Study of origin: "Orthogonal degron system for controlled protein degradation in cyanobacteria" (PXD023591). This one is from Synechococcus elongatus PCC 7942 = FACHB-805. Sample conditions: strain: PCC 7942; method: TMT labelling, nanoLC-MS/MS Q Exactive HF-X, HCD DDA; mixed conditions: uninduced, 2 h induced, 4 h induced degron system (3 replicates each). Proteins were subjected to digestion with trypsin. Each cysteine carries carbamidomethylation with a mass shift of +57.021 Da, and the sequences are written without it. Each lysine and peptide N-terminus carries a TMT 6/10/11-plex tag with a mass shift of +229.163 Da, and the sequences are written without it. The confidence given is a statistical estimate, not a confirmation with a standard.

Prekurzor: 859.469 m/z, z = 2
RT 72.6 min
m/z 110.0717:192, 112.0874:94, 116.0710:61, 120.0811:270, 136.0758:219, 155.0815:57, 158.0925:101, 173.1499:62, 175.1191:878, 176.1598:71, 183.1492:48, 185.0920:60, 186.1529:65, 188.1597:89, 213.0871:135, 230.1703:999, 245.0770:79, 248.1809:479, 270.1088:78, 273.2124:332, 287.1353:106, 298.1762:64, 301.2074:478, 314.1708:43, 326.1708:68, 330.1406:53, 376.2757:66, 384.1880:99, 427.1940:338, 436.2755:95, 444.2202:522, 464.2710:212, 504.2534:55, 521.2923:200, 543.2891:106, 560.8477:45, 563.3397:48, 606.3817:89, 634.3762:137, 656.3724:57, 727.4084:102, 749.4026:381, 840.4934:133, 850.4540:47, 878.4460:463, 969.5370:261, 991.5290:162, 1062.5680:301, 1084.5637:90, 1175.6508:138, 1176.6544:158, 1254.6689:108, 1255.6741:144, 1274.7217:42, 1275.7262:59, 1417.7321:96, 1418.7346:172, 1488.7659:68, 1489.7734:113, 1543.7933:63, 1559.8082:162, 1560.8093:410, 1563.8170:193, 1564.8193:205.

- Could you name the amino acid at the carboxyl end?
  Arginine [R].

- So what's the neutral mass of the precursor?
  (m/z − 1.00728) × 2 = 1716.923 Da.

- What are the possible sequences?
  AYGIDEIALVPGDR [99%]

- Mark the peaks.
  imm(R-NH3) (112.0874), imm(Y) (136.0758), int(PG) (155.0815), y1-NH3 (158.0925), y1 (175.1191), cleaved tag (230.1703), int(DE) (245.0770), int(PGD) (270.1088), a1 (273.2124), b1 (301.2074), int(EIA) (314.1708), y3-NH3 (330.1406), y4-NH3 (427.1940), a2 (436.2755), y4 (444.2202), b2 (464.2710), b3 (521.2923), y5 (543.2891), a4 (606.3817), b4 (634.3762), y6 (656.3724), y7 (727.4084), b5 (749.4026), y8 (840.4934), a6 (850.4540), b6 (878.4460), y9 (969.5370), b7 (991.5290), b8 (1062.5680), y10 (1084.5637), b9 (1175.6508), b9 M+1 (1176.6544), y12 (1254.6689), y12 M+1 (1255.6741), b10 (1274.7217), b10 M+1 (1275.7262), y13 (1417.7321)